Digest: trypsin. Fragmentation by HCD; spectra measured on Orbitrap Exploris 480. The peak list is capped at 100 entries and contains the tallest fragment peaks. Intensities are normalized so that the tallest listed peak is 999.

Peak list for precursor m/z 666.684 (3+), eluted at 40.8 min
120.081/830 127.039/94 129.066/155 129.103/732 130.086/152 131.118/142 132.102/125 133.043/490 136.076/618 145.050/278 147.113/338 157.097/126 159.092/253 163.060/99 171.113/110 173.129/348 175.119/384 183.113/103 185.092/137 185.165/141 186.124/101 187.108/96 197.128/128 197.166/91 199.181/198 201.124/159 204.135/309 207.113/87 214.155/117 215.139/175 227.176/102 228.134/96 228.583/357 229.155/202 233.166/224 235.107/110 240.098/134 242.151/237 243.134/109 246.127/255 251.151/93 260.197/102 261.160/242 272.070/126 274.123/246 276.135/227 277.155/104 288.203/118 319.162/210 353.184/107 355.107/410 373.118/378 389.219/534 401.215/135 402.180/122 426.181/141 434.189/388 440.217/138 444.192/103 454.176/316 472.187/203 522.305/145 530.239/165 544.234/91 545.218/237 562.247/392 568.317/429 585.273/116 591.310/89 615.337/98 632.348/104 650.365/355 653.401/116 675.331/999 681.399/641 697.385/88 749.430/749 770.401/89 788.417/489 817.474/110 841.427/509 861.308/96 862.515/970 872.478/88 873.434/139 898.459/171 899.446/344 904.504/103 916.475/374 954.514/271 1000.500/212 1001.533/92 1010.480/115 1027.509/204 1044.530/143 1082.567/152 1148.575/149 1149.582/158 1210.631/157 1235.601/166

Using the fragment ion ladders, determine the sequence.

For precursor m/z 666.684 and charge 3+: neutral mass 1997.030 Da.

The y-ion series, read from the C-terminus, with a start of 19.018 (water plus a proton):
y1 147.113: +128.095 = K
y2 204.135: +57.022 = G
y3 319.162: +115.027 = D
y4 434.189: +115.027 = D
y5 562.247: +128.058 = Q
y6 675.331: +113.084 = L/I
y7 788.417: +113.086 = L/I
y8 916.475: +128.058 = Q
y9 1044.530: +128.055 = Q
MH+ exceeds the last y ion by 953.51, corresponding to a gap, not read here

From a start of one proton (1.007), the b ions read from the N-terminal end:
b? 568.317: +567.310 = a gap, not read here
b? 681.399: +113.082 = L/I
b? 841.427: +160.028 = C(+57.02)
b? 954.514: +113.087 = L/I
b? 1082.567: +128.053 = Q
b? 1210.631: +128.064 = Q

Result: <gap 567.310>LC(+57.02)LQQLLQDDGK, incomplete where a mass is shown. Read L as L or I.

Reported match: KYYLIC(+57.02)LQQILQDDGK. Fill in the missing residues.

- KYYL: calculated 567.306, observed 567.310
Total: 1997.029 Da calculated, 1997.030 Da from the precursor.

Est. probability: 99%
Peak assignments: 129.10 -> y1-H2O | 130.09 -> y1-NH3 | 133.04 -> imm C(cam) | 136.08 -> imm Y | 147.11 -> y1 | 186.12 -> y2-H2O | 187.11 -> y2-NH3 | 204.14 -> y2 | 319.16 -> y3 | 402.18 -> int C(+57.02)LQ | 434.19 -> y4 | 440.22 -> int YYL | 530.24 -> int C(+57.02)LQQ | 544.23 -> y5-H2O | 545.22 -> y5-NH3 | 562.25 -> y5 | 568.32 -> b4 | 653.40 -> a5 | 675.33 -> y6 | 681.40 -> b5 | 770.40 -> y7-H2O | 788.42 -> y7 | 841.43 -> b6 | 898.46 -> y8-H2O | 899.45 -> y8-NH3 | 916.48 -> y8 | 954.51 -> b7 | 1027.51 -> y9-NH3 | 1044.53 -> y9 | 1082.57 -> b8 | 1210.63 -> b9